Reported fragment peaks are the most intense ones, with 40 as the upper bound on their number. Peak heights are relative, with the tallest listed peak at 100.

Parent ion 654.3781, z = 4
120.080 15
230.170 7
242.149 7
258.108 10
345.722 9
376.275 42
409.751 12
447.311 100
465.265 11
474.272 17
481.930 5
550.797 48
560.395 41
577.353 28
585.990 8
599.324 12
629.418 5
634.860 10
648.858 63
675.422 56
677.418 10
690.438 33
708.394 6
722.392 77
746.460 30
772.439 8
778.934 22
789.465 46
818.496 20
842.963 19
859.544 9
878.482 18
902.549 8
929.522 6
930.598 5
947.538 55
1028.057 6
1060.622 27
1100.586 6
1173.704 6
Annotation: 120.08: imm. F, 230.17: whole tag, 242.15: int(IQ), 376.28: y(1), 447.31: y(2), 465.27: b(6)^2, 550.80: b(8)^2, 560.40: y(3), 599.32: b(9)^2, 648.86: b(10)^2, 675.42: y(4), 722.39: b(11)^2, 746.46: y(5), 778.93: b(12)^2, 842.96: b(13)^2, 859.54: y(6), 878.48: b(14)^2, 929.52: b(6), 1028.06: b(17)^2, 1100.59: b(8)
Interpretation: (+229.16)-RVESLN(+0.98)GNPVFIQALADLAK(+229.16)
Confidence: high, 95%
Precursor error: -2.4 ppm | Cleavages seen: 13 of 19 | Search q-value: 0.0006 | Residues whose order the peaks leave open: R1-N6, G7-N8

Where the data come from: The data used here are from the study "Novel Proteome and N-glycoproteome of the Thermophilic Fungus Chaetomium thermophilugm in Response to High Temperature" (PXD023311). Taxon: Thermochaetoides thermophila. Sample details: strain: CGMCC 3.17990; material: mycelium; medium: CCM medium; time: 3 days growth; temperature: 30, 50 and 55 °C mixed in one TMT set; fraction: 13. The peptides come from proteins digested with trypsin. Spectra were acquired by HCD fragmentation; the instrument was Q Exactive Plus.